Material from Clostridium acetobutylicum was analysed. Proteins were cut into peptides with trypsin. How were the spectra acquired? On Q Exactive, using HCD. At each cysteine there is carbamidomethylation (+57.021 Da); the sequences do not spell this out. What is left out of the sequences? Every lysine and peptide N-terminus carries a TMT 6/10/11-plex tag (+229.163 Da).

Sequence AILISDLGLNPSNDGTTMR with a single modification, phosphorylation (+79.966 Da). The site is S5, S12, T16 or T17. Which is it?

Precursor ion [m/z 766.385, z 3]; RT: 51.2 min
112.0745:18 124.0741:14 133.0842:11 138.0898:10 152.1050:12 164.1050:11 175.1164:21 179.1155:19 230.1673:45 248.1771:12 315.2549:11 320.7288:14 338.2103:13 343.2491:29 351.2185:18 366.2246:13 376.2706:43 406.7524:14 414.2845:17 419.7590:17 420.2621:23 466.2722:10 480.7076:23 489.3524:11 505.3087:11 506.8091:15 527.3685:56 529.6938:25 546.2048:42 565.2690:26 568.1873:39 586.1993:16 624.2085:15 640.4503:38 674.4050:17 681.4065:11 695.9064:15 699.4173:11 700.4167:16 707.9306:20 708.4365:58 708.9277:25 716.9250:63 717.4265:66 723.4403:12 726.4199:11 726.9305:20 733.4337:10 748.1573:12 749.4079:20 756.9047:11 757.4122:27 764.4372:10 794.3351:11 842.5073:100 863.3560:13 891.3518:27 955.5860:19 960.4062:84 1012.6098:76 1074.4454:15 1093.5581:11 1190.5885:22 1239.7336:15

S12 is the modified position, so the peptide reads AILISDLGLNPS(ph)NDGTTMR. S12, not T16, is consistent with y5 at 565.2690 and y7 at 794.3351. What is seen for y5 at 565.2690 and y7 at 794.3351 fits S12 and does not fit T17. Compatible with y9^2 at 529.6938, b6 at 842.5073 and b8 at 1012.6098: S12. Not compatible: S5.

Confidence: secure, 98%
What each peak is: y1 (175.1164), cleaved tag (230.1673), b2 (414.2845), y9-H3PO4^2 (480.7076), b3 (527.3685), y9^2 (529.6938), y5 (565.2690), b4 (640.4503), y7 (794.3351), b6 (842.5073), y8-H3PO4 (863.3560), b7 (955.5860), y9-H3PO4 (960.4062), b8 (1012.6098), y10-H3PO4 (1074.4454), b10 (1239.7336)